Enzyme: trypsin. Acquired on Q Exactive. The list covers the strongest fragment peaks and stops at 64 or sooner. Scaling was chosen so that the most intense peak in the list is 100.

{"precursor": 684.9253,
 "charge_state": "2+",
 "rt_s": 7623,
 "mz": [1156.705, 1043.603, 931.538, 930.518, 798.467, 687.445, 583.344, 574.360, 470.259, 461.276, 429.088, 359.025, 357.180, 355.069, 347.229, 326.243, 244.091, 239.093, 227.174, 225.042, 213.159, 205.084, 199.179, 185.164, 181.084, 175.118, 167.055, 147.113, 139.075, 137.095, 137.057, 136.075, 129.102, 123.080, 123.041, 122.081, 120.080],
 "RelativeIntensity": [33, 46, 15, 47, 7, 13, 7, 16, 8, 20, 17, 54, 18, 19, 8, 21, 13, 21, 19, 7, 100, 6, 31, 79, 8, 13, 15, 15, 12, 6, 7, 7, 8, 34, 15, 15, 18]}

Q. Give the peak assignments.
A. 147.11 (y1); 347.23 (y3); 461.28 (y4); 574.36 (y5); 687.45 (y6); 930.52 (y8); 1043.60 (y9); 1156.71 (y10); 213.16 (b2); 326.24 (b3); 129.10 (y1-H2O); 798.47 (y7-NH3); 185.16 (a2); 199.18 (internal LI-CO); 227.17 (internal LI); 244.09 (internal DQ); 357.18 (internal LDQ); 470.26 (internal ILDQ)

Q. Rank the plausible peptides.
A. VLILDQLLNSIK (99%)

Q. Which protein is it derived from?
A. HEAT repeat containing 5A (Heatr5a, A0ABK0LG41), residues 805 to 816; it is shared, with other genes numbering 1.